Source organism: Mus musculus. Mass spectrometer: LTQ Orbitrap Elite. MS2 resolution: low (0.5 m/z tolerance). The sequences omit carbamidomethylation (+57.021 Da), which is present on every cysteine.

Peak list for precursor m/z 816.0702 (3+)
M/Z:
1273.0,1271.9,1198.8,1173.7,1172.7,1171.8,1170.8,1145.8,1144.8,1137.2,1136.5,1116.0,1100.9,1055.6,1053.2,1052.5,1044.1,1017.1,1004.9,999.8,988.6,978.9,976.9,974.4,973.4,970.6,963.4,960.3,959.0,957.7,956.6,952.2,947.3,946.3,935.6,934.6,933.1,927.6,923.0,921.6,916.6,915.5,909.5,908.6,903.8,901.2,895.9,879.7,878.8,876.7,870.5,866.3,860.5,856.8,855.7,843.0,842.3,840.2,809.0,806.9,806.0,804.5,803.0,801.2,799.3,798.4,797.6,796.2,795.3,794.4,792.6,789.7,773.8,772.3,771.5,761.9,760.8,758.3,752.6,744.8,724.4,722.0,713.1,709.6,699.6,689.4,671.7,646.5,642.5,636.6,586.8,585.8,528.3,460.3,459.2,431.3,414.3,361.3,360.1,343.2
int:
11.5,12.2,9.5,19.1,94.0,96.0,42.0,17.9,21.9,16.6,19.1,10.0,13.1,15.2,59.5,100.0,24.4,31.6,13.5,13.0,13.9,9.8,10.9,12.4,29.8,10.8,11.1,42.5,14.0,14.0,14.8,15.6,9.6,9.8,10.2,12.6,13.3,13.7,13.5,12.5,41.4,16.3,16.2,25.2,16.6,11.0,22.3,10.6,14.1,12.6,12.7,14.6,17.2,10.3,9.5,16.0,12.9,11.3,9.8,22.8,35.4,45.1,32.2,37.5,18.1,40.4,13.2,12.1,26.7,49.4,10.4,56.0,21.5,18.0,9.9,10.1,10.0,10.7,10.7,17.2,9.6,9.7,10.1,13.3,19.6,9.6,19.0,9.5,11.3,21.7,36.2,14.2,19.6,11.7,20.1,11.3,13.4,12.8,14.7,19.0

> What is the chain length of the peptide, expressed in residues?
A total of 23 residues.

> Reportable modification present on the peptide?
None to report.

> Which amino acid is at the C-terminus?
Arginine [R].

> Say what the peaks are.
y3 +PAR = 343.2, y4 +A = 414.3, y6 +GG = 528.3, b15^2 = 860.5, b16^2 +A = 895.9, b17^2 +Q = 960.3, b18^2 +G = 988.6, b19^2 +G = 1017.1, b20^2 +A = 1052.5, b22^2 or y22-18^2 = 1136.5

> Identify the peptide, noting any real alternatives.
RPNGDILGYLVTCEMAQGGAPAR (confidence 95%)

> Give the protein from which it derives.
Integrin beta-4 (Itgb4, A2A863), residues 1662 to 1684.

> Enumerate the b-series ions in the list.
b15, b16, b17, b18, b19 and b20.

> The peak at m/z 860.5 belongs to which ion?
The ion b15^2 accounts for m/z 860.5: the first 15 residues (RPNGDILGYLVTCEM), charge 2+.

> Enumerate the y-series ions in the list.
y3, y4 and y6.